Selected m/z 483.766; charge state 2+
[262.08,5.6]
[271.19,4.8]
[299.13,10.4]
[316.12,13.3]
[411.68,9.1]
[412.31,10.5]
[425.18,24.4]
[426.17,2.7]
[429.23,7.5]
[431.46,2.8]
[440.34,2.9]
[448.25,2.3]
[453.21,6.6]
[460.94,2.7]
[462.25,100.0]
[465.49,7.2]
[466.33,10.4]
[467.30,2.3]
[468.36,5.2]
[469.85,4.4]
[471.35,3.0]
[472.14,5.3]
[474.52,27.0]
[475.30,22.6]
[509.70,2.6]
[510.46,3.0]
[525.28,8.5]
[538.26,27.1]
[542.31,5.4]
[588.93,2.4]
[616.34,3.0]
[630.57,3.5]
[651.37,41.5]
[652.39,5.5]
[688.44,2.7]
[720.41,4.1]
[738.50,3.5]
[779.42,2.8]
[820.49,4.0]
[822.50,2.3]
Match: SGK[Carbamyl]ILYDK
Conf.: probable
Elemental formula: C43H71N11O14; Calculated monoisotopic mass: 965.5182 Da; Protein: Putative NAD(P)H nitroreductase YfhC (yfhC, O31571); Species: Bacillus subtilis; Precursor neutral mass: 965.517 Da; Order taken from the database: none
Ion assignments:
y2 262.08
b3-NH3 299.13
b3 316.12
y6++ 411.68
y3 425.18
y3 isotope 426.17
b4 429.23
y7++ 440.34
parent-H2O++ 474.52
b5-NH3 525.28
y4 538.26
b5 542.31
y5 651.37
y5 isotope 652.39
b6-NH3 688.44
b7 820.49
y6 822.50

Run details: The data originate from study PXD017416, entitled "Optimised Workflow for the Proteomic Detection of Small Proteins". Organism: Bacillus subtilis subsp. subtilis str. 168. Recorded for this sample: strain: 168 trp+; material: cells; extract: Lys-C digest; method: LTQ Orbitrap Elite, CID. Fragmentation | CID. Low-resolution MS/MS; allow 0.5 m/z on fragment masses.